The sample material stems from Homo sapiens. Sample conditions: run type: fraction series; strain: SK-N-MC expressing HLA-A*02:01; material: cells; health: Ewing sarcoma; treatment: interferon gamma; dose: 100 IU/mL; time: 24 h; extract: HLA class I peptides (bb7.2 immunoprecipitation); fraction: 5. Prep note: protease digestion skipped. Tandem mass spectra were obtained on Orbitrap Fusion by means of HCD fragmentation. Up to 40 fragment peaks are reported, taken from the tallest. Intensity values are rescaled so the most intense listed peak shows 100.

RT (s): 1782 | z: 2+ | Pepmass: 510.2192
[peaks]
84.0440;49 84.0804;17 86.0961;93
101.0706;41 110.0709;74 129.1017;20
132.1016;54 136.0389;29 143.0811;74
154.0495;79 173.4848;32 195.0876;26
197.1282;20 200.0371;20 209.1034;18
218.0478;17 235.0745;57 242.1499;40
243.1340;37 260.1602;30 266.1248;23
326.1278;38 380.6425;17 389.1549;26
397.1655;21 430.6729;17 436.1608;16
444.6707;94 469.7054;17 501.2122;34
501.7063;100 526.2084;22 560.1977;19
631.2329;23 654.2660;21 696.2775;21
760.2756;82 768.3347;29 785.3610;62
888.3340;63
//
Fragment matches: y1 +L 132.10; y2 +Q 260.16; y7 785.36; b2 +SM[+15.9949] 235.07; b5 +MGH 560.20; b6 +A 631.23; b7 +E 760.28; b7++ 380.64; b8 +Q 888.33; b8++ 444.67; y2-H2O 242.15; y2-NH3 243.13; y7-NH3 768.33; b7-CH4SO 696.28; b8-NH3++ 436.16; precursor-H2O++ 501.21; precursor-NH3++ 501.71; internal GH 195.09; internal HA 209.10; internal GHA 266.12; internal MGH 326.13; internal MGHA 397.17; imm. E-H2O 84.04; imm. L/I 86.10; imm. Q 101.07; imm. H 110.07
Suggested sequence: SM[+15.9949]MGHAEQL, probability 99%
PTMs: oxidation on M2
Backbone bonds with an ion: 5 of 8
Stretches of unproven order: S1-M2, M3-H5